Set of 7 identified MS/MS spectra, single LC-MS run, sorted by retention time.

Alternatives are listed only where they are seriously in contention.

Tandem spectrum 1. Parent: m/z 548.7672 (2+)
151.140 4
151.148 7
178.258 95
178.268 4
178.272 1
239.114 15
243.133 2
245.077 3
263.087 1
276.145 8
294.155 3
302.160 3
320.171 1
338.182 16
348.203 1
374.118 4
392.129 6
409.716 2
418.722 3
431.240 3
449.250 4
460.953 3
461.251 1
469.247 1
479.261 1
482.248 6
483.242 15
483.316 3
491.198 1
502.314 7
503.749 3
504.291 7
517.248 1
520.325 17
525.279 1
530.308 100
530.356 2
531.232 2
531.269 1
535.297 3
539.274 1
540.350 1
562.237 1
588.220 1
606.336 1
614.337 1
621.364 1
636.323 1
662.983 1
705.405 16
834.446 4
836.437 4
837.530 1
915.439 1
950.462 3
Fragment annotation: 263.087 y2; 392.129 y3; 491.198 y4; 562.237 y5; 535.297 b5; 606.336 b6; 705.405 b7; 834.446 b8; 482.248 b9²⁺; 245.077 y2-H2O; 374.118 y3-H2O
Call: GQHLVAVEED
Est. probability: 0.90
Mods: none
Precursor mass error: +0.2 ppm
Matched intensity: 12%
Organism: Homo sapiens
Neutral mass: 1095.520 Da
Stretches of unproven order: G1-V5

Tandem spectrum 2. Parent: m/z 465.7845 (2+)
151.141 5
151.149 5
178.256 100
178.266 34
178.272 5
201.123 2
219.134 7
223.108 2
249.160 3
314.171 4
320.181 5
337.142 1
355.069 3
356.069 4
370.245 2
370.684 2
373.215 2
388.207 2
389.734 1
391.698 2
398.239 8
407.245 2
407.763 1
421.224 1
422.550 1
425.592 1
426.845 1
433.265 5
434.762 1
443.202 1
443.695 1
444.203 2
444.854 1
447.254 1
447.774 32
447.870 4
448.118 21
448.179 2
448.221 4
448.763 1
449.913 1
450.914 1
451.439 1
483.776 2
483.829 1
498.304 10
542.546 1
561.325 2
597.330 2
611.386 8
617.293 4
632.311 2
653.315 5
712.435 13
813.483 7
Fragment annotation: 219.134 y2; 320.181 y3; 433.265 y4; 561.325 y5; 370.245 b3; 498.304 b4; 611.386 b5; 712.435 b6; 813.483 b7; 407.245 b7²⁺; 201.123 y2-H2O; 398.239 b7-H2O²⁺
Call: KQLQLTTV
Est. probability: 0.99
Mods: none
Precursor mass error: -0.1 ppm
Matched intensity: 20%
Organism: Homo sapiens
Neutral mass: 929.554 Da
Stretches of unproven order: K1-L3

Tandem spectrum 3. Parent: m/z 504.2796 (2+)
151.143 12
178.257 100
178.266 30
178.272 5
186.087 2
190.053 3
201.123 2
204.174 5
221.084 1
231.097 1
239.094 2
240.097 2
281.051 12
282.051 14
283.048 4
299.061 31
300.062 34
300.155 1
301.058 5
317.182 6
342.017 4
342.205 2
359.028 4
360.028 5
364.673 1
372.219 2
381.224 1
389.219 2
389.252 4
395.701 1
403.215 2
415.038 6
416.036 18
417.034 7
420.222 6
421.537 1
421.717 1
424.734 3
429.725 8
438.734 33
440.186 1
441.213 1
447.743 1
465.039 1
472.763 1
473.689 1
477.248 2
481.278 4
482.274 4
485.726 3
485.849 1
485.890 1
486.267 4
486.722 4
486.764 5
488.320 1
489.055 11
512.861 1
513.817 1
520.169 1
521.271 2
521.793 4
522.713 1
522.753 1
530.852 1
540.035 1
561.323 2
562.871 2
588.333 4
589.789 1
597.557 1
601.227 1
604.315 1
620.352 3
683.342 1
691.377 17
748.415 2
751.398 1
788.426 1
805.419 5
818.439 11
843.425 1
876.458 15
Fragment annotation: 317.182 y3; 588.333 y6; 751.398 y7; 420.222 b3; 521.271 b4; 691.377 b6; 805.419 b7; 403.215 b7²⁺; 876.458 b8; 438.734 b8²⁺; 300.155 y3-NH3; 429.725 b8-H2O²⁺
Call: KQYTGINAI
Est. probability: 0.99
Mods: none
Precursor mass error: -0.1 ppm
Matched intensity: 19%
Neutral mass: 1006.545 Da
Stretches of unproven order: K1-Q2, G5-I6

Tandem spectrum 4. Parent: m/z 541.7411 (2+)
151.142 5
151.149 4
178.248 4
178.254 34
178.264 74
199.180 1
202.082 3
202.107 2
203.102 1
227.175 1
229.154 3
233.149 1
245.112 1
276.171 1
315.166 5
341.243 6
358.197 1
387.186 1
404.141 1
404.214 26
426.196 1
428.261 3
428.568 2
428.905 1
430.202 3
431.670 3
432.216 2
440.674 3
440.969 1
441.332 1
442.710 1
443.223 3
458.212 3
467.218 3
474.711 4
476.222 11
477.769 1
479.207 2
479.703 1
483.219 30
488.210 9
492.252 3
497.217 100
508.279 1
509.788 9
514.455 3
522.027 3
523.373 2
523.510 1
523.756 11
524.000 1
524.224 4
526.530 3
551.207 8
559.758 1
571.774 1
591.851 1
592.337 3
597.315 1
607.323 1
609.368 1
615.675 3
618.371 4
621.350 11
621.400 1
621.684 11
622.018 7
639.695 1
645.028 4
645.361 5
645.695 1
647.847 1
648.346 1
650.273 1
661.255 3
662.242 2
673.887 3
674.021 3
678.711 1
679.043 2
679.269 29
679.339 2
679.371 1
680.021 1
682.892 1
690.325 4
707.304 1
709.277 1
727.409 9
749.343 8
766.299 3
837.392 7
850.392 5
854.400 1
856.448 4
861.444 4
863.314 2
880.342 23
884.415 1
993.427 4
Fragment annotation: 404.214 y4; 679.339 y6; 202.082 b2; 404.141 b4; 551.207 b5; 679.269 b6; 766.299 b7; 880.342 b8; 993.427 b9; 387.186 y4-NH3; 661.255 b6-H2O; 662.242 b6-NH3; 863.314 b8-NH3
Call: NSSDFQSNIA
Est. probability: 0.99
Mods: none
Precursor mass error: +0.0 ppm
Matched intensity: 18%
Organism: Homo sapiens
Neutral mass: 1081.468 Da
Stretches of unproven order: N1-S2, S3-D4

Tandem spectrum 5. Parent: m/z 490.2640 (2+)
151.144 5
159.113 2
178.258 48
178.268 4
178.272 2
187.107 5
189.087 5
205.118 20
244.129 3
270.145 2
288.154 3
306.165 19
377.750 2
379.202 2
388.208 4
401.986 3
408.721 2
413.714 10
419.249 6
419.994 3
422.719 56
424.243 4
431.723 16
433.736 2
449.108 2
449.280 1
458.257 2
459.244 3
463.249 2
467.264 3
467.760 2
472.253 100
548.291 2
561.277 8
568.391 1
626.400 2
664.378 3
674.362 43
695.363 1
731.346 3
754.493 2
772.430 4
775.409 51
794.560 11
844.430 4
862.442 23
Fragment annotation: 205.118 y2; 306.165 y3; 419.249 y4; 548.291 y5; 695.363 y6; 561.277 b4; 674.362 b5; 775.409 b6; 388.208 b6²⁺; 862.442 b7; 431.723 b7²⁺; 187.107 y2-H2O; 288.154 y3-H2O; 379.202 b6-H2O²⁺; 844.430 b7-H2O; 422.719 b7-H2O²⁺; 189.087 internal-TS
Call: RQFEITSV
Est. probability: 0.99
Mods: none
Precursor mass error: +0.0 ppm
Matched intensity: 54%
Organism: Homo sapiens
Neutral mass: 978.513 Da
Stretches of unproven order: R1-Q2

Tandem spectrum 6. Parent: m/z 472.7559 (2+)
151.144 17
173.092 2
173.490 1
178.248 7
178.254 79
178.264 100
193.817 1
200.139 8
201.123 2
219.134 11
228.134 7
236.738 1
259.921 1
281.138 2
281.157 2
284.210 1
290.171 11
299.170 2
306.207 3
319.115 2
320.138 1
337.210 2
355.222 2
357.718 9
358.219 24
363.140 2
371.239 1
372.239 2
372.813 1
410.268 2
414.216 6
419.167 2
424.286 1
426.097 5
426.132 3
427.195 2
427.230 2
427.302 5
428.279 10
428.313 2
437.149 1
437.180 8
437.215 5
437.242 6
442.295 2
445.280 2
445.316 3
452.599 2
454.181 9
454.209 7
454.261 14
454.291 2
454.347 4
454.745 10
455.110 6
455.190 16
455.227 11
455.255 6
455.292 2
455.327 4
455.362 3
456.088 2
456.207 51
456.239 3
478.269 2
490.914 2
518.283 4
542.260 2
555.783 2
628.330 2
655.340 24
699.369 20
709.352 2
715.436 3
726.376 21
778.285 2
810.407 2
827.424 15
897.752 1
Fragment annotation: 219.134 y2; 290.171 y3; 518.283 y5; 228.134 b2; 299.170 b3; 427.230 b4; 542.260 b5; 655.340 b6; 726.376 b7; 827.424 b8; 201.123 y2-H2O; 628.330 y6-H2O; 699.369 y7-H2O; 709.352 b7-NH3; 200.139 a2
Call: NLAQDLATV
Est. probability: 0.99
Mods: none
Precursor mass error: -0.2 ppm
Matched intensity: 21%
Organism: Homo sapiens
Neutral mass: 943.497 Da
Stretches of unproven order: N1-L2

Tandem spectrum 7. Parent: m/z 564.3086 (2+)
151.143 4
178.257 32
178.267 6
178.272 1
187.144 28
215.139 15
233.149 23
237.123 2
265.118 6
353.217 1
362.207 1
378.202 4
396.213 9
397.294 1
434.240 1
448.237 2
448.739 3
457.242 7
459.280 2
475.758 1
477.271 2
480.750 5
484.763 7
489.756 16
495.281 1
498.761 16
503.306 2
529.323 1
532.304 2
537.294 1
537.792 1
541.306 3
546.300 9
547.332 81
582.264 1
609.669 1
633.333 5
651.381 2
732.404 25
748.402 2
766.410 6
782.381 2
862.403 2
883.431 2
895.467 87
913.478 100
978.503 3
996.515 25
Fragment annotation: 233.149 y2; 396.213 y3; 495.281 y4; 651.381 y5; 766.410 y6; 913.478 y7; 457.242 y7²⁺; 215.139 b2; 362.207 b3; 633.333 b5; 732.404 b6; 895.467 b7; 448.237 b7²⁺; 996.515 b8; 498.761 b8²⁺; 378.202 y3-H2O; 477.271 y4-H2O; 748.402 y6-H2O; 978.503 b8-H2O; 489.756 b8-H2O²⁺; 187.144 a2; 237.123 internal-YT-CO; 265.118 internal-YT
Call: TIFDRVYTI
Est. probability: 0.99
Mods: none
Precursor mass error: +0.3 ppm
Matched intensity: 69%
Organism: Homo sapiens
Neutral mass: 1126.603 Da
Stretches of unproven order: T1-I2

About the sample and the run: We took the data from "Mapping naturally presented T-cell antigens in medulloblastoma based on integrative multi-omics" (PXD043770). Organism(s): Homo sapiens. Sample conditions: material: brain tumor tissue; clinical group: medulloblastoma; extract: HLA class I immunoprecipitation (W6/32). Protease treatment was omitted before the peptides were measured. The spectra come from Orbitrap Fusion Lumos, and fragmentation was by CID.